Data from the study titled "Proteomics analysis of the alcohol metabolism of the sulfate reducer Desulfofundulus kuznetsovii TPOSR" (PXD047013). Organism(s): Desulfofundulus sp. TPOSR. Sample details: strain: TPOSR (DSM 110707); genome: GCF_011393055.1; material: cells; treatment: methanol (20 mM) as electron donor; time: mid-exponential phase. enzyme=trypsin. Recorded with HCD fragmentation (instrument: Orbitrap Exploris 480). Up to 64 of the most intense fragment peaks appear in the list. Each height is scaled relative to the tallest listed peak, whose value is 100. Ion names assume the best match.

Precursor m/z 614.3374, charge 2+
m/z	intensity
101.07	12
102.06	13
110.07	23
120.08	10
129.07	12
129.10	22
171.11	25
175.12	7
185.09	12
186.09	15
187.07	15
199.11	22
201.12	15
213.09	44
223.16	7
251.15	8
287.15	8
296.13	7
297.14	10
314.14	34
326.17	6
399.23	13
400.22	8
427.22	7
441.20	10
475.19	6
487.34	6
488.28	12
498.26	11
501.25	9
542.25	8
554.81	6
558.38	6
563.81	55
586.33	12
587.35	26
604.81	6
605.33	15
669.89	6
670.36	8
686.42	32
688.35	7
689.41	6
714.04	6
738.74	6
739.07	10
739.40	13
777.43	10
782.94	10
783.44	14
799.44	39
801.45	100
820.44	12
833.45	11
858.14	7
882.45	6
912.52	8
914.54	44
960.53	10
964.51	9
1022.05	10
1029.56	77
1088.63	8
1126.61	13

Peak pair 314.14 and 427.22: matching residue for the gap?
Delta = 113.08; match: leucine or isoleucine (L/I) (residue mass 113.08).

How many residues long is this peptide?
11 amino acid residues.

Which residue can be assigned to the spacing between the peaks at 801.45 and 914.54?
The distance between the peaks is 113.09, which fits the residue mass of leucine or isoleucine (L/I), 113.08.

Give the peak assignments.
488.28: y4, 587.35: y5, 686.42: y6, 801.45: y7, 914.54: y8, 1029.56: y9, 1126.61: y10, 563.81: y10^2, 199.11: b2, 314.14: b3, 427.22: b4, 542.25: b5, 783.44: y7-H2O, 554.81: y10-H2O^2, 296.13: b3-H2O, 171.11: a2, 399.23: a4, 605.33: prec-H2O^2, 185.09: internal PD-CO, 213.09: internal PD, 326.17: internal PDI, 441.20: internal PDID, 102.06: imm. E

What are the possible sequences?
1. TPDIDVVRAEL 99%